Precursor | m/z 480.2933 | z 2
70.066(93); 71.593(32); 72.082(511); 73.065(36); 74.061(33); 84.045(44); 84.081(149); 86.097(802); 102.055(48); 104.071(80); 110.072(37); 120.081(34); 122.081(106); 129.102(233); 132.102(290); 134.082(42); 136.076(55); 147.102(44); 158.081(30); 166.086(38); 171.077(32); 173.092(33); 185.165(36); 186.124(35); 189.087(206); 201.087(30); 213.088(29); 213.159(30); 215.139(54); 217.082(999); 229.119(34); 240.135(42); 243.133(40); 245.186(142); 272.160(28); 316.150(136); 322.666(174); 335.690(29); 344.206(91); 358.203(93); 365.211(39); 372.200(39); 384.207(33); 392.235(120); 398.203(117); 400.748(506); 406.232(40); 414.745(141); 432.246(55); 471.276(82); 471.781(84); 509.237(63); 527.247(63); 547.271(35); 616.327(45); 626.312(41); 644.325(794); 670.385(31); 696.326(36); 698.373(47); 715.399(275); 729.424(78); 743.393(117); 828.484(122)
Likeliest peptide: KELSLGSLL
Estimated confidence: moderate, 75%
Alternative assignments: something unlisted [very low, 25%]
Peak annotations: 84.045: E-H2O immonium | 84.081: K-NH3 immonium | 86.097: L/I immonium | 102.055: E immonium | 132.102: y1 | 240.135: b2-H2O | 245.186: y2 | 358.203: b7 2+ | 406.232: b8-NH3 2+ | 414.745: b8 2+ | 471.781: p-NH3 2+ | 698.373: b7-NH3 | 715.399: b7 | 828.484: b8

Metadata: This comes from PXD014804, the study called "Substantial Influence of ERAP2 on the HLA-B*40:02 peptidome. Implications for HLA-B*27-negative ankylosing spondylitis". Origin (species): Homo sapiens. The sample: strain: HMy2.C1R transfected with HLA-B*40:02; material: B lymphoblastoid cells; extract: HLA class I-bound peptides (W6/32 immunoaffinity, acid elution). The peptides were analyzed without enzymatic digestion. Recorded with HCD fragmentation (instrument: Q Exactive).